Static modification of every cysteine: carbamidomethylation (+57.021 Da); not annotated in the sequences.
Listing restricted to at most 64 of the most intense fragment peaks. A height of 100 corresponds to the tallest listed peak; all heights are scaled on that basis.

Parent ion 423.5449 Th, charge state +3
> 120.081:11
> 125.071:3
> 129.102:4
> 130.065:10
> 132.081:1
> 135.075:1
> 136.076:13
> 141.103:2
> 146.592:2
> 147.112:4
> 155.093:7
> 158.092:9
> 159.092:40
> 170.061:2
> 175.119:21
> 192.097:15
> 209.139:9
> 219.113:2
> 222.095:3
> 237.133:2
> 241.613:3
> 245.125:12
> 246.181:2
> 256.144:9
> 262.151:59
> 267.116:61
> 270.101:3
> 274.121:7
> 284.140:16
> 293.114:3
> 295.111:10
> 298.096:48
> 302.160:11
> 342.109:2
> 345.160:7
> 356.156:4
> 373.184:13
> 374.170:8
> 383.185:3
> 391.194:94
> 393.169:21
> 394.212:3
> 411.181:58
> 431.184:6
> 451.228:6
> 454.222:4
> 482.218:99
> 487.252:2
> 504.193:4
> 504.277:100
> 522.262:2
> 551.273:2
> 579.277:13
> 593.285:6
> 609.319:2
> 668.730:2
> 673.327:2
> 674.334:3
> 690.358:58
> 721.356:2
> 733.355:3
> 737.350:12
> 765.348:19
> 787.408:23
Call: HCLAPWIESR (prob. 50%) / HCIAPWIESR (prob. 50%)
These differ only by I and L, which have the same mass.
Peak annotations for the leading candidate: 504.277 = y4, 482.218 = b4, 391.194 = y3, 262.151 = y2, 411.181 = b3, 690.358 = y5, 298.096 = b2, 159.092 = immonium W, 787.408 = y6, 175.119 = y1, 393.169 = b3-H2O, 765.348 = b6, 284.140 = internal PW, 579.277 = b5, 373.184 = y3-H2O, 737.350 = a6, 245.125 = y2-NH3, 256.144 = internal PW-CO, 158.092 = y1-NH3, 374.170 = y3-NH3, 345.160 = internal CLA, 274.121 = internal CL, 454.222 = a4, 270.101 = a2, 394.212 = y6^2+, 241.613 = b4^2+, 383.185 = b6^2+, 487.252 = y4-NH3, 551.273 = a5, 673.327 = y5-NH3

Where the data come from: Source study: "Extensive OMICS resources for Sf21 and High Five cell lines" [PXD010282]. Species listed for the study: Spodoptera frugiperda and Trichoplusia ni. Proteins were proteolysed with trypsin. Fragment m/z values are singly charged equivalents where a charge could be assigned, and as recorded otherwise.